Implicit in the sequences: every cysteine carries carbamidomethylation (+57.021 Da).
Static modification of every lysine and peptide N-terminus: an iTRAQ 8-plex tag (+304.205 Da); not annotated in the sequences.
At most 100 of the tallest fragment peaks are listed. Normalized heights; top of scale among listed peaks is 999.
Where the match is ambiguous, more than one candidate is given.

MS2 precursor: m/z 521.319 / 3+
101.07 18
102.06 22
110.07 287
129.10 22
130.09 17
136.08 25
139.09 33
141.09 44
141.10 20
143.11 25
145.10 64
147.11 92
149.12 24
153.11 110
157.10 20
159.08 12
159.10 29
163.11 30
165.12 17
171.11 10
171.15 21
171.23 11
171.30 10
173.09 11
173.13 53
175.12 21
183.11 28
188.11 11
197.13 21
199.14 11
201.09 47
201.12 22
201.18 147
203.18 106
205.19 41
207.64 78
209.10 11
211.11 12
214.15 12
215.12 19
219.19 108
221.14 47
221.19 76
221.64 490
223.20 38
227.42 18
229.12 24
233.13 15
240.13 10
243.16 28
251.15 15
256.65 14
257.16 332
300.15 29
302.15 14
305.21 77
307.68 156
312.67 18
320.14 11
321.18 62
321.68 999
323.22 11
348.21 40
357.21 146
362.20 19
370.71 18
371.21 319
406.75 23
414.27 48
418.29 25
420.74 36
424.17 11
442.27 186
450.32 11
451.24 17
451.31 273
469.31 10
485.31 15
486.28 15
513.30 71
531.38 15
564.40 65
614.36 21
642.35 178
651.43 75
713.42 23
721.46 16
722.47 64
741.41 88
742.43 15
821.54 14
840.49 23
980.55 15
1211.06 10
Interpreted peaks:
mz,ion
451.31,y1+ +K
564.40,y2+ +I
651.43,y3+ +S
722.47,y4+ +A
821.54,y5+ +V
442.27,b1+ +H
221.64,b1++
513.30,b2+ +A
257.16,b2++
642.35,b3+ +E
321.68,b3++
741.41,b4+ +V
371.21,b4++
420.74,b5++ +V
312.67,b3-H2O++
362.20,b4-H2O++
980.55,b7-H2O+
414.27,a1+
485.31,a2+
614.36,a3+
713.42,a4+
159.08,int(AS)
171.11,int(VA)
171.15,int(VV-CO)
173.13,int(SI-CO)
199.14,int(VV)
201.09,int(AE)
201.12,int(SI)
229.12,int(EV)
300.15,int(AEV)
102.06,E immonium
110.07,H immonium
305.21,intact tag
Sequence: HAEVVASIK (confidence 99%)
Chemical formula: C56[13C]14H120N18[15N]2O19 | Monoisotopic mass: 1560.9449 Da | Cleavages seen: 8 of 8 | Protein match: Na(+)/H(+) exchange regulatory cofactor NHE-RF (NHERF2, A0A452EVV7) | Protein positions: 209-217 | Protein's organism: Capra hircus | Observed mass: 1560.935 Da

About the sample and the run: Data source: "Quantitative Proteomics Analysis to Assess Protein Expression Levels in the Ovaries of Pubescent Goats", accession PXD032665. Biological source: Capra hircus. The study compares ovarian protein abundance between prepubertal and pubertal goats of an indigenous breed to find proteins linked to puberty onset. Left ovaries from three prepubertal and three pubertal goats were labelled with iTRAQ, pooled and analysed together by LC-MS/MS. Experimental condition: strain: Anhui white goat; material: ovary; itraq mix: prepubertal and pubertal ovaries. Protease: trypsin. Note that the instrument was Q Exactive HF.